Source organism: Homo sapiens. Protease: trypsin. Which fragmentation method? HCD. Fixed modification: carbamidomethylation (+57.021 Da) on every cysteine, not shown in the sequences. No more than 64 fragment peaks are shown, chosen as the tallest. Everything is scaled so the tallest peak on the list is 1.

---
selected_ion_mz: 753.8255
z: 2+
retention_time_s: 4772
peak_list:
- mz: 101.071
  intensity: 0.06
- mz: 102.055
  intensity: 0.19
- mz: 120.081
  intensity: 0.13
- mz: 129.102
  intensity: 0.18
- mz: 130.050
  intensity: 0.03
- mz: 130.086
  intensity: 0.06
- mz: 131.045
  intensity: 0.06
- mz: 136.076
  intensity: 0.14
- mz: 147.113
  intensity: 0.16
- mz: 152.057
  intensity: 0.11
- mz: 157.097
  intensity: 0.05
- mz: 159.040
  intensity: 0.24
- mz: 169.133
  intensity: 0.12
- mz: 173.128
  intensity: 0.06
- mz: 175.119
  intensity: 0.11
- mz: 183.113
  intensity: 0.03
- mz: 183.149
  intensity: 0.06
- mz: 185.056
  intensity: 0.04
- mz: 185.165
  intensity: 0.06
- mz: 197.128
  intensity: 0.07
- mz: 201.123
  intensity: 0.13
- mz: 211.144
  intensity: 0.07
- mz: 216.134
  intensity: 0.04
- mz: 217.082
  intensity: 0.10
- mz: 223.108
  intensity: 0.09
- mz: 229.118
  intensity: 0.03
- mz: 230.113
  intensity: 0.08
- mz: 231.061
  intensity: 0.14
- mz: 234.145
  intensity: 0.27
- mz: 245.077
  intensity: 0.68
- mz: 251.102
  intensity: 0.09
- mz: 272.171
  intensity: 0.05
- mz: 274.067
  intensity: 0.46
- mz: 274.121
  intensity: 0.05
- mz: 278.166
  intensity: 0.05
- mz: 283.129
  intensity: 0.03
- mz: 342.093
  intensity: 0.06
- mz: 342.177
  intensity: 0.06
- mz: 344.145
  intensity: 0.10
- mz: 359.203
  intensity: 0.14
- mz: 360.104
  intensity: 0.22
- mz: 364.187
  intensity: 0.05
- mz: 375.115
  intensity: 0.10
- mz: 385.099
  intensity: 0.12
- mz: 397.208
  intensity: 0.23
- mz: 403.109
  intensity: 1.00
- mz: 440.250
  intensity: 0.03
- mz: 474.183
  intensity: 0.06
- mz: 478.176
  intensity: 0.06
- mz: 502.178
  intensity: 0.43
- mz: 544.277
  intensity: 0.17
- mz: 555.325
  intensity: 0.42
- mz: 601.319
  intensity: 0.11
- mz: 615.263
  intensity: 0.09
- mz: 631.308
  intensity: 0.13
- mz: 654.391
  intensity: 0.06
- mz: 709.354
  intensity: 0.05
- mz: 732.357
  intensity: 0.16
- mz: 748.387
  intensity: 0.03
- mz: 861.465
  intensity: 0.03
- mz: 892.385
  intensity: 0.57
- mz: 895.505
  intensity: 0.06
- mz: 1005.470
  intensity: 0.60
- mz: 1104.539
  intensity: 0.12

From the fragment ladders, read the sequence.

Precursor neutral mass is 1505.636 Da (m/z 753.8255, charge state 2+).

y series (read from the C-terminus; start 19.018, water plus a proton):
y1 147.113: +128.095 = K
y2 234.145: +87.032 = S
y3 397.208: +163.063 = Y
y4 544.277: +147.069 = F
y5 631.308: +87.031 = S
y6 732.357: +101.049 = T
y7 892.385: +160.028 = C(+57.02)
y8 1005.470: +113.085 = L/I
y9 1104.539: +99.069 = V
Gap between the last y ion and the whole peptide (MH+): 402.10 = an open gap

We read the b series from the N-terminus, starting from a proton (1.007):
b1 159.040: +158.033 = D with the terminal +43.01
b2 274.067: +115.027 = D
b3 403.109: +129.042 = E
b4 502.178: +99.069 = V
b5 615.263: +113.085 = L/I

The spectrum is assigned to [Carbamyl]-DDEVICTSFYSK, calculated mass 1505.634 Da. Telling L from I takes more than these masses.

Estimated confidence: 99%
Fragment ions:
m/z 147.113: y1
m/z 234.145: y2
m/z 397.208: y3
m/z 544.277: y4
m/z 631.308: y5
m/z 732.357: y6
m/z 892.385: y7
m/z 1005.470: y8
m/z 1104.539: y9
m/z 159.040: b1
m/z 274.067: b2
m/z 403.109: b3
m/z 502.178: b4
m/z 615.263: b5
m/z 129.102: y1-H2O
m/z 130.086: y1-NH3
m/z 216.134: y2-H2O
m/z 385.099: b3-H2O
m/z 131.045: a1
m/z 375.115: a3
m/z 474.183: a4
m/z 201.123: EV-CO internal
m/z 217.082: DE-CO internal
m/z 223.108: YS-CO internal
m/z 229.118: EV internal
m/z 245.077: DE internal
m/z 251.102: YS internal
m/z 274.121: IC internal
m/z 344.145: DEV internal
m/z 102.055: imm. E
m/z 120.081: imm. F
m/z 136.076: imm. Y